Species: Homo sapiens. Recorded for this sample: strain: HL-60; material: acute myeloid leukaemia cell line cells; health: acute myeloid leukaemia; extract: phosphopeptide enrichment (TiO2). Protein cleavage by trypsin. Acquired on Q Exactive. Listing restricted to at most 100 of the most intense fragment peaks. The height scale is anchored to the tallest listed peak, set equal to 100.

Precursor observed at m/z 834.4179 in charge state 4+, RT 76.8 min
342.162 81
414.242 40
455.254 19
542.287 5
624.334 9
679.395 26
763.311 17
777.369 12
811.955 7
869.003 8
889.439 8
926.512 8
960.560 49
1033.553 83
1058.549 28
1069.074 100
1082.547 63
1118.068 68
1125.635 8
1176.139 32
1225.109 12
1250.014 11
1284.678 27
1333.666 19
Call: [+42.0106]-ADILSQSETLASQDLSGDFKKPALPVS[+79.9663]PAAR - fairly high
Modifications: acetylation on the N-terminus and phosphorylation on S27
Formula: C142H233N38O52P
Calculated monoisotopic mass: 3333.6494 Da
Mass error: -2.1 ppm
Share of listed intensity explained: 86%
Protein match: Kanadaptin (SLC4A1AP, Q9BWU0)
Species: Homo sapiens
Interpreted peaks:
ion	m/z
y4	414.242
y7	777.369
y10	1058.549
y20++	1082.547
y21++	1118.068
y23++	1225.109
b3	342.162
b4	455.254
b5	542.287
y7-H3PO4	679.395
y10-H3PO4	960.560
y16-H3PO4++	811.955
y20-H3PO4++	1033.553
y21-H3PO4++	1069.074
y22-H3PO4++	1125.635
y23-H3PO4++	1176.139